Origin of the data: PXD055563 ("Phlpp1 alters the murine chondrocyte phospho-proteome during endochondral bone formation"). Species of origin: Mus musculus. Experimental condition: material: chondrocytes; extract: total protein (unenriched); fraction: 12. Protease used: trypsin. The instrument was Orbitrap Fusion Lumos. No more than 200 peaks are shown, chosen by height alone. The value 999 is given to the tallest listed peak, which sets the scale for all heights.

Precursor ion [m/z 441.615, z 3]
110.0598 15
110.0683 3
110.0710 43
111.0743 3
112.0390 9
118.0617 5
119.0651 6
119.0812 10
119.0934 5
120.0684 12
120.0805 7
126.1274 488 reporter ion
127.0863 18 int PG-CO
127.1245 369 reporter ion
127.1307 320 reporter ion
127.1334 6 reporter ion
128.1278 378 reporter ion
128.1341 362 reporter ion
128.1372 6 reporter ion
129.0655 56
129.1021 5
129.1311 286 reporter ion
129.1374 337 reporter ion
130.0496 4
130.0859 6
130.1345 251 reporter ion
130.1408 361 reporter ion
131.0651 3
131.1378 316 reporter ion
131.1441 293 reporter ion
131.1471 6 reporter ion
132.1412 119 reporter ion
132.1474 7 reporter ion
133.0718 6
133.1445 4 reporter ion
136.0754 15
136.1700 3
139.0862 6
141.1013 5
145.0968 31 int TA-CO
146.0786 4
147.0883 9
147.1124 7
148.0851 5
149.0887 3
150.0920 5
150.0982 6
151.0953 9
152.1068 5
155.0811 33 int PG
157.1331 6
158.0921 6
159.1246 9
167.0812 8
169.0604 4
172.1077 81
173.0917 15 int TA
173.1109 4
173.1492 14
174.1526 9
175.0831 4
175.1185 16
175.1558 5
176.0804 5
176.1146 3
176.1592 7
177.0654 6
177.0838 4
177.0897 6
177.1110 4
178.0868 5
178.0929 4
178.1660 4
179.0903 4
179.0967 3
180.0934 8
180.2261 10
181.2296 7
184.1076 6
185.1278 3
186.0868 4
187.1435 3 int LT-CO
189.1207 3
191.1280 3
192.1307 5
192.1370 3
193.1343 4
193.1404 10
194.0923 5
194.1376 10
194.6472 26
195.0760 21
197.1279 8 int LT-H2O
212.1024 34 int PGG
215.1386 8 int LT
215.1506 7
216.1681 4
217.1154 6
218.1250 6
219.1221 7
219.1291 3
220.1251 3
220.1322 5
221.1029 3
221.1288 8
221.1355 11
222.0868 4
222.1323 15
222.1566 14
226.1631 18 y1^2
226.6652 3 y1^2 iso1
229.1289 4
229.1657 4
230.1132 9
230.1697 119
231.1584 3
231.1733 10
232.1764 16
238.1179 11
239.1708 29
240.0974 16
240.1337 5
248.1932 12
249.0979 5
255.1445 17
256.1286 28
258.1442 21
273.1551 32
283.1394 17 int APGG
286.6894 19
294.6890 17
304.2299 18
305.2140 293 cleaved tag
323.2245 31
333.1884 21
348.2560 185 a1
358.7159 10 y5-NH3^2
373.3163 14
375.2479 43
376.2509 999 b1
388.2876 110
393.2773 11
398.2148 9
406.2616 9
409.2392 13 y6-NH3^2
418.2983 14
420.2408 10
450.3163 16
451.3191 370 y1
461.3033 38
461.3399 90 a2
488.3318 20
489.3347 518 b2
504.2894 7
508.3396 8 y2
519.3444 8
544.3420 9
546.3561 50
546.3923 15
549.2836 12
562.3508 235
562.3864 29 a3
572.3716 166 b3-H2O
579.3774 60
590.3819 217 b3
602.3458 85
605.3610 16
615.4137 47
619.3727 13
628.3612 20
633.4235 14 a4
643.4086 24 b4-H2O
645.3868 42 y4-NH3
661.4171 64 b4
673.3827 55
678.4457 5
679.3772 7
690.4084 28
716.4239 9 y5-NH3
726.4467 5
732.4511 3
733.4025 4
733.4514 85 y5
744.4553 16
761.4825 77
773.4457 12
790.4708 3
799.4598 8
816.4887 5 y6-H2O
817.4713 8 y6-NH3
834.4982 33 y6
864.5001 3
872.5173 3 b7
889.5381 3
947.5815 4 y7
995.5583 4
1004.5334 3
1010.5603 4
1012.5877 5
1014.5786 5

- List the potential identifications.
  (tmtpro)-ALTAPGGK(tmtpro) 90%

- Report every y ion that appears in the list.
  y1, y2, y5, y6 and y7.

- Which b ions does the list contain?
  b1, b2, b3, b4 and b7.

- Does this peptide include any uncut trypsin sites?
  None were missed.

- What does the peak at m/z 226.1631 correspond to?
  At m/z 226.1631: y1^2, corresponding to the last residue (K), charge 2+.